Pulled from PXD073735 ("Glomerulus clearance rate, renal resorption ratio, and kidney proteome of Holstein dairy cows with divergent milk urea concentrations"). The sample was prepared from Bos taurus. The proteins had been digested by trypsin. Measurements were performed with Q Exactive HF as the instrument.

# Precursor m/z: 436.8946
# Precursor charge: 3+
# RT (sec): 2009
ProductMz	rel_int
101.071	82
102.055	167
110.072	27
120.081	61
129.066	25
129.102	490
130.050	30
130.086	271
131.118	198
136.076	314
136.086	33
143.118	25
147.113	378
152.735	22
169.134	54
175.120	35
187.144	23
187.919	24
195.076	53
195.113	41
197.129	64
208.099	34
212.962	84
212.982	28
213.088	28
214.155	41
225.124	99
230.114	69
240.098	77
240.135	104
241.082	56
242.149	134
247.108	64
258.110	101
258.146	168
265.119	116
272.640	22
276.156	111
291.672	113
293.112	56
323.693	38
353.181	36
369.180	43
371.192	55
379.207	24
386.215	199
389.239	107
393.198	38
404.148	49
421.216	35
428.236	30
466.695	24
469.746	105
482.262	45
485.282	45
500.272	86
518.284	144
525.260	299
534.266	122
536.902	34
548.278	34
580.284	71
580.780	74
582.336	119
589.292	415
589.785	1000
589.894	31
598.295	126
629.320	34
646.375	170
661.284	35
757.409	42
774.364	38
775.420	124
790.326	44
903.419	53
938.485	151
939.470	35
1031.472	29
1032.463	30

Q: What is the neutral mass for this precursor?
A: By the relation M = (m/z − 1.00728) × 3, M is 1307.662 Da.

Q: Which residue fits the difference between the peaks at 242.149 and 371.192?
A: Difference 129.043, in line with glutamate (E) (residue mass 129.043).

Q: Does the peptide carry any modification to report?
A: No.

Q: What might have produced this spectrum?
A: IQEYEKELEK, probability 99%

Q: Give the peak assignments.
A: y9-NH3(2+) (589.785) | y1-H2O (129.102) | y9-H2O(2+) (589.292) | y1 (147.113) | immonium Y (136.076) | y8-H2O(2+) (525.260) | y1-NH3 (130.086) | y5 (646.375) | y2-H2O (258.146) | immonium E (102.055) | y7 (938.485) | y4 (518.284) | b2 (242.149) | y9(2+) (598.295) | y6 (775.420) | int. EY-CO (265.119) | y2 (276.156) | y3 (389.239) | y7(2+) (469.746) | int. QE (258.110) | b2-NH3 (225.124) | y4-H2O (500.272) | immonium Q (101.071) | int. QE-H2O (240.098) | int. QE-CO (230.114) | int. EY (293.112) | b3 (371.192) | y6-H2O (757.409) | a2 (214.155) | b6-NH3 (774.364) | y5(2+) (323.693) | b3-H2O (353.181) | y6-H2O(2+) (379.207)

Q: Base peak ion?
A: The ion y9-NH3(2+) accounts for m/z 589.785: the last 9 residues (QEYEKELEK), charge 2+ after loss of ammonia.

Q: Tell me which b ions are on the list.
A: b2 and b3.

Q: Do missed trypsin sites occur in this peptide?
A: Count: 1. Location: after K6.

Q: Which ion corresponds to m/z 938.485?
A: The peak at m/z 938.485 is assigned to y7, which represents the last 7 residues (YEKELEK), charge 1+.